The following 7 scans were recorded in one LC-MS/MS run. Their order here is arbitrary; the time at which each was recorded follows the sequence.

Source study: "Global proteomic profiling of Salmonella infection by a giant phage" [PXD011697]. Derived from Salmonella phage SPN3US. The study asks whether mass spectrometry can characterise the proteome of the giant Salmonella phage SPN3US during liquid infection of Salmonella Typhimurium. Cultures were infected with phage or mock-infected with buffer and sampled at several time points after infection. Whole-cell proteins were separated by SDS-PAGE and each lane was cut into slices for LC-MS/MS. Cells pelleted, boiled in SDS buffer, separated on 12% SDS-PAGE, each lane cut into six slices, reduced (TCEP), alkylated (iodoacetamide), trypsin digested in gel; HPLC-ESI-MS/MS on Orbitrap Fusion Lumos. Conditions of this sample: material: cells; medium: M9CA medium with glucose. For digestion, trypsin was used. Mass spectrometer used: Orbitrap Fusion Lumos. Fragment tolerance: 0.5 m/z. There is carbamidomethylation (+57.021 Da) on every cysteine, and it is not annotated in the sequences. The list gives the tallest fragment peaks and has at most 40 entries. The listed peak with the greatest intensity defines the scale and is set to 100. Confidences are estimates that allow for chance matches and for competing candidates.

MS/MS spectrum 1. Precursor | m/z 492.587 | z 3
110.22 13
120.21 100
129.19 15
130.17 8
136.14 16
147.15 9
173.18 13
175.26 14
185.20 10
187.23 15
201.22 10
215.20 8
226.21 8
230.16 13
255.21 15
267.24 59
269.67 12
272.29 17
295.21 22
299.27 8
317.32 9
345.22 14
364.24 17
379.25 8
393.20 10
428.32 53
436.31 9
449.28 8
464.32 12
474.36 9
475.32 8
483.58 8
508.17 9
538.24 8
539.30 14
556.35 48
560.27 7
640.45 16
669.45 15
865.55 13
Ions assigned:
136.14	imm(Y)
175.26	y1
230.16	b2
255.21	y2-NH3
272.29	y2
393.20	b3
428.32	y4
508.17	b4
539.30	y5-NH3
556.35	y5
669.45	y6
Ranking:
1. DNYDVSLLQGVPR (confidence 99%)
RT: 69.9 min

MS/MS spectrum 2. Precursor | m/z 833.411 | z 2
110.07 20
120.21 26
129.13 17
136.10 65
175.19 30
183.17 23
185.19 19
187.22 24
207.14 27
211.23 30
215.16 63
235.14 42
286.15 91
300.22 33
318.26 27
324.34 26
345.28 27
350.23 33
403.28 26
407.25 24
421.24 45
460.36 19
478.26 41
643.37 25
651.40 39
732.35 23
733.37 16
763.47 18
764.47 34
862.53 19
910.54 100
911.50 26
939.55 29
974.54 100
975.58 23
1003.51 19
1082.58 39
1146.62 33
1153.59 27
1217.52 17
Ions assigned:
136.10	imm(Y)
175.19	y1
187.22	a2
215.16	b2
286.15	b3
421.24	a4
651.40	y5
764.47	y6
974.54	y8
975.58	y8+i
1146.62	y10
1217.52	y11
Ranking:
1. VDAYAGDPILSLM[Oxidation]ER (confidence 99%)
RT: 68.9 min

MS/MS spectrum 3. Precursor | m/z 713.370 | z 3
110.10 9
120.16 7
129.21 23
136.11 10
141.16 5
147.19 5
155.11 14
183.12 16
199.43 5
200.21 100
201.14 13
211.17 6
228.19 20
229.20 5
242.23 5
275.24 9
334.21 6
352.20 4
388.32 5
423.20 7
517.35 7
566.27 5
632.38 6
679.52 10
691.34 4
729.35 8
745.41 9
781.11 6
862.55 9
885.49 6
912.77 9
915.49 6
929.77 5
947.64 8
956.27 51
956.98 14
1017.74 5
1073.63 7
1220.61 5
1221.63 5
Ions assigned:
110.10	imm(H)
120.16	imm(F)
129.21	y1-H2O or y2-H2O^2
136.11	imm(Y)
147.19	y1
200.21	a2
211.17	b2-NH3
228.19	b2
275.24	y2
388.32	y3
517.35	y4
679.52	y11^2
745.41	y6
912.77	y15^2
956.27	y16^2
1073.63	y9
1220.61	y10
Ranking:
1. NISTYAMHFTNLLDELKK (confidence 99%)
RT: 89.0 min

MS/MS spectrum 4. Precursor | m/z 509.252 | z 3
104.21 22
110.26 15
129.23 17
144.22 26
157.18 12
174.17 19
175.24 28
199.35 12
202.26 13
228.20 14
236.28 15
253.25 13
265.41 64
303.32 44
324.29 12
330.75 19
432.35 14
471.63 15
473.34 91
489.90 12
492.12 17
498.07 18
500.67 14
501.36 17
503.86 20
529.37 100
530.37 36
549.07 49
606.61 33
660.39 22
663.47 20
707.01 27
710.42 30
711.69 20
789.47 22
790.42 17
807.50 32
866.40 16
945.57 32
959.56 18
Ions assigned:
104.21	imm(M)
110.26	imm(H)
157.18	y1-H2O
174.17	a2
175.24	y1
202.26	b2
265.41	y4^2
303.32	y2
330.75	y5^2
432.35	y3
529.37	y4
530.37	y4+i
549.07	y9^2
606.61	y10^2
660.39	y5
789.47	y6
866.40	b8
959.56	y8
Ranking:
1. NSLDHGIEMPEKR (confidence 99%)
RT: 41.1 min

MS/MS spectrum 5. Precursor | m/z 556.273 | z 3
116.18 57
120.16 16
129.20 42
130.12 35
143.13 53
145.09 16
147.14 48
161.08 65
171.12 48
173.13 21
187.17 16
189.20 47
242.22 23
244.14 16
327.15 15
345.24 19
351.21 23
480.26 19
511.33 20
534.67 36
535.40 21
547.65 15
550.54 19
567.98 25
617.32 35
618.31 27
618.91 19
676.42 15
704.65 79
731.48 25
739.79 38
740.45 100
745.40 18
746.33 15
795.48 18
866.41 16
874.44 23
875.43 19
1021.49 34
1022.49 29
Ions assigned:
120.16	imm(F)
129.20	y1-H2O
147.14	y1
161.08	a2
171.12	b2-H2O
189.20	b2
242.22	b3-H2O
351.21	y3
480.26	y4
511.33	y8^2
550.54	precursor-H2O^3
567.98	y9^2
617.32	y5
704.65	y12^2
739.79	y13^2
745.40	y6
874.44	y7
1021.49	y8
Ranking:
1. STAGDTLFEKHEGFK (confidence 99%)
RT: 49.2 min

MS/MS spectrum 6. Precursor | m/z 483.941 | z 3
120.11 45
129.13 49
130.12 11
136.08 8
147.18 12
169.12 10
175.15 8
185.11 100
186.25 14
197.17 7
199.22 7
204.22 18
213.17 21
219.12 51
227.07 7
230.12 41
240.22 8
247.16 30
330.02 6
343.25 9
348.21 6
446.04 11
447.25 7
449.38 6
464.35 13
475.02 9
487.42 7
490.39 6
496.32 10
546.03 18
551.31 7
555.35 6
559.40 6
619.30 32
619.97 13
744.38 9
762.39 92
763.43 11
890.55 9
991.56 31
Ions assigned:
120.11	imm(F)
129.13	y1-H2O
136.08	imm(Y)
147.18	y1
185.11	a2
204.22	y2
213.17	b2
343.25	b3-NH3
446.04	y8^2
464.35	y4
487.42	y9-H2O^2
496.32	y9^2
546.03	y10^2
551.31	y5
619.30	y11^2
744.38	y7-H2O
762.39	y7
763.43	y7+i
890.55	y8
991.56	y9
Ranking:
1. IVFVTKPNSPYGK (confidence 99%)
RT: 48.8 min

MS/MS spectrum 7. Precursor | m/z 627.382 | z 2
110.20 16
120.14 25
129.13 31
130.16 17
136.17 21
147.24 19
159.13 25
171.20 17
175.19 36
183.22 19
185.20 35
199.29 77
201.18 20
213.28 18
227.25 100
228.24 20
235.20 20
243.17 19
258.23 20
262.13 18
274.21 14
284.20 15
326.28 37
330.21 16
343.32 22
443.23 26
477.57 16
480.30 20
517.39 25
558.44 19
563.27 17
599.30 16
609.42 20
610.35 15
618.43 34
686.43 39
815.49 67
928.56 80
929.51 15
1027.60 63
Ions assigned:
175.19	y1
199.29	a2
227.25	b2
274.21	y2
326.28	b3
558.44	y5
618.43	precursor-H2O^2
686.43	y6
815.49	y7
928.56	y8
929.51	y8+i
1027.60	y9
Ranking:
1. LLVIEQQGVVR (confidence 99%)
RT: 60.1 min